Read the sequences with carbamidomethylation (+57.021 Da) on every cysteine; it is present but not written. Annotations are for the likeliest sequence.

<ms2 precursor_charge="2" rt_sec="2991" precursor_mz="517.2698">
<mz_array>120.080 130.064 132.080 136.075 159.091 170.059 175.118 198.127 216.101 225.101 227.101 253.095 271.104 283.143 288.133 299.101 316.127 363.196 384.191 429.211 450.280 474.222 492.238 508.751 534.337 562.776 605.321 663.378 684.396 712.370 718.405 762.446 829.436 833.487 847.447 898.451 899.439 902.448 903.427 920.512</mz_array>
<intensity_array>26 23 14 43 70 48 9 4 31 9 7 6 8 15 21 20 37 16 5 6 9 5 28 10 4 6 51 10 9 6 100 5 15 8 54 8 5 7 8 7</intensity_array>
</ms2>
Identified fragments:
175.118 → y1
363.196 → y3
492.238 → y4
605.321 → y5
718.405 → y6
847.447 → y7
316.127 → b2
429.211 → b3
829.436 → y7-H2O
288.133 → a2
508.751 → parent-NH3 2+
159.091 → imm W
Best candidate: WELLETSR
Match probability: 0.99
Modified residues: none
Calculated monoisotopic mass: 1032.5240 Da
Precursor error: +1.0 ppm
Explained intensity: 54%
Bonds covered: 6 of 7
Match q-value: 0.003
Source protein: Tetratricopeptide SHNi-TPR domain-containing protein (nasp-2, O17687)
Location: 343-350
Protein's organism: Caenorhabditis elegans
Measured neutral mass: 1032.525 Da
Termini: one end was not made by the enzyme
Residues whose order the peaks leave open: T6-S7

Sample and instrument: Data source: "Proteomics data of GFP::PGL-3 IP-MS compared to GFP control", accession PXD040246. Species of origin: Caenorhabditis elegans. The peptides come from proteins digested with trypsin. The spectra come from Orbitrap Exploris 480, and fragmentation was by HCD.